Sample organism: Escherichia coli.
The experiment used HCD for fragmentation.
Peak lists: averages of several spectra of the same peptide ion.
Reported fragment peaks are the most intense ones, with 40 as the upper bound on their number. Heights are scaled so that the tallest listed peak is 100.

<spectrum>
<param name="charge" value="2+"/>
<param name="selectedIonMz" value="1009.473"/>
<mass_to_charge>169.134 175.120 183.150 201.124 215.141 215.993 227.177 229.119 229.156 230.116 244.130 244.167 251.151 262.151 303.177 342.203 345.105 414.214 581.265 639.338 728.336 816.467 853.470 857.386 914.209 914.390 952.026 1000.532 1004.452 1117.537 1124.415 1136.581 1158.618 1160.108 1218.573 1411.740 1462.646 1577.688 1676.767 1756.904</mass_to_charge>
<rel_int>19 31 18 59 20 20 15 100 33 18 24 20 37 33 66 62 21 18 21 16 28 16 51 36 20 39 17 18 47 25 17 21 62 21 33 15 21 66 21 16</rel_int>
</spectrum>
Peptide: DILVDDETLFEFYDQR
ID confidence: very high, 99%
Modifications: none | Formula: C91H132N20O32 | Calculated monoisotopic mass: 2016.9317 Da | Bond coverage: 12 of 15 | Protein's organism: Escherichia coli
Interpreted peaks:
175.120,y1
303.177,y2
581.265,y4
728.336,y5
857.386,y6
1004.452,y7
1117.537,y8
1218.573,y9
1462.646,y11
1577.688,y12
1676.767,y13
229.119,b2
342.203,b3
201.124,a2
215.141,int TL
227.177,int IL